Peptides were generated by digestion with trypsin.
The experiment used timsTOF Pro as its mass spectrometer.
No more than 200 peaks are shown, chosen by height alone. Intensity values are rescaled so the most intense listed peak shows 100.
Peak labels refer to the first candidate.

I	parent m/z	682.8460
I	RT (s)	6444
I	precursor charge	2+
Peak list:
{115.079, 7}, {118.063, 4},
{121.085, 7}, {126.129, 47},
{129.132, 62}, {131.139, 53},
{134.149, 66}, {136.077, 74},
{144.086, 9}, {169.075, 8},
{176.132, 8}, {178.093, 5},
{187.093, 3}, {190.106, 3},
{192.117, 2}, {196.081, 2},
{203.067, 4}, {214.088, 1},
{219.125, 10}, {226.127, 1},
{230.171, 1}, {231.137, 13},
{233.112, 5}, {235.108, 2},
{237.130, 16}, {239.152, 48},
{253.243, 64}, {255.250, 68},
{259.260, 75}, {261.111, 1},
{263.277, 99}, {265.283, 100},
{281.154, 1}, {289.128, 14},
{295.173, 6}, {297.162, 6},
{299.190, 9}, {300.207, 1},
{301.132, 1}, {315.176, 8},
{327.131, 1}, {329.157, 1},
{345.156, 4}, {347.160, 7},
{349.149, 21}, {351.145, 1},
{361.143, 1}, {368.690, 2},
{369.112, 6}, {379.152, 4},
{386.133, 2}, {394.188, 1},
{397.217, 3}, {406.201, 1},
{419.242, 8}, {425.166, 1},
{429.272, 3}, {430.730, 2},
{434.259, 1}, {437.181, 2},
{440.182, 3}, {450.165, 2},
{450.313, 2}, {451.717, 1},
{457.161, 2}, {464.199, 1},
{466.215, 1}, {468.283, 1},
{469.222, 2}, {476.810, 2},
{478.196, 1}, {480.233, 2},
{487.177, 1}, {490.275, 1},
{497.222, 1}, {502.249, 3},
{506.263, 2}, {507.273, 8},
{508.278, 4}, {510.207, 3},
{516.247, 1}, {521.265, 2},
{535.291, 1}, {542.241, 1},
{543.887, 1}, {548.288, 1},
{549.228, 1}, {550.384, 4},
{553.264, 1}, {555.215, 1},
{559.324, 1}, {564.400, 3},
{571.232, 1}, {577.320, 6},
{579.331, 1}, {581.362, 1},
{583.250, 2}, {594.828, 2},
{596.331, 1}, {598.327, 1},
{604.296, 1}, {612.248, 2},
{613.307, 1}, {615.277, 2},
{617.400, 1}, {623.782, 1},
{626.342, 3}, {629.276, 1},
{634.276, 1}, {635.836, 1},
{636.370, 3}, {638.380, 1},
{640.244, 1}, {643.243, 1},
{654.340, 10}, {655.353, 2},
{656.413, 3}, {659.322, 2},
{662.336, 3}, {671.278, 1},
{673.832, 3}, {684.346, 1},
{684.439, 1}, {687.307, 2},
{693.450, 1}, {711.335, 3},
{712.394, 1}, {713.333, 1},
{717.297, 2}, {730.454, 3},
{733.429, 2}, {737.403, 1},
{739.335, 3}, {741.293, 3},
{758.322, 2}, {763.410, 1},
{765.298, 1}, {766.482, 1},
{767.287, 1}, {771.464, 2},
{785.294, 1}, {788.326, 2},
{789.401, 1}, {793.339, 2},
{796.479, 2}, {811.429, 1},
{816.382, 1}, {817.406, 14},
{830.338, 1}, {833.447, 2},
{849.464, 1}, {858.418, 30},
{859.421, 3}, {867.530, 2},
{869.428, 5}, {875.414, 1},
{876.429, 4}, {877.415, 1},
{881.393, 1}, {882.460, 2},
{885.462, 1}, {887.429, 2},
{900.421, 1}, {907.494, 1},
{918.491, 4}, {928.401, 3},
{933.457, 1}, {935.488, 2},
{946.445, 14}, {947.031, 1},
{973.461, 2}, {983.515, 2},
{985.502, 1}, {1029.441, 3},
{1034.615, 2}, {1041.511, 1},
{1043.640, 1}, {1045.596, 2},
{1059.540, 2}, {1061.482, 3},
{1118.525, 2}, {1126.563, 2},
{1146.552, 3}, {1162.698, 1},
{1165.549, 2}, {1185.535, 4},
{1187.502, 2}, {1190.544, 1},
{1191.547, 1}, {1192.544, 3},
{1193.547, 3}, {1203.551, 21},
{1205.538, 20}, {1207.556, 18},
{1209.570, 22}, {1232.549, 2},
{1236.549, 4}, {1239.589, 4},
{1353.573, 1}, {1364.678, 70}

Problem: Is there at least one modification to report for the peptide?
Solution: Yes. To report: a TMTpro tag on the N-terminus.

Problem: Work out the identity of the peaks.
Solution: 126.129 reporter ion, 129.132 reporter ion, 131.139 reporter ion, 134.149 reporter ion, 136.077 Y immonium, 289.128 y2-NH3, 419.242 y3, 507.273 b2, 508.278 b2 13C, 548.288 y4, 626.342 a3, 654.340 b3, 673.832 prec-H2O(2+), 817.406 b4, 858.418 y6, 859.421 y6 13C, 946.445 b5, 1041.511 b6-H2O, 1059.540 b6, 1364.678 prec

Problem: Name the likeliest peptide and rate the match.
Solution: [TMTpro]-SDFYEIMR (confidence 0.98)

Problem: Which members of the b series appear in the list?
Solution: b2, b3, b4, b5 and b6.

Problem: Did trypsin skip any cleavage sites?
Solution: None present.

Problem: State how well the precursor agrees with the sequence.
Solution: m/z (calc) = 682.8456; error = +0.6 ppm.

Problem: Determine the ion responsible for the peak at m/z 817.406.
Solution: m/z 817.406 corresponds to b4, i.e. the first 4 residues (SDFY), charge 1+.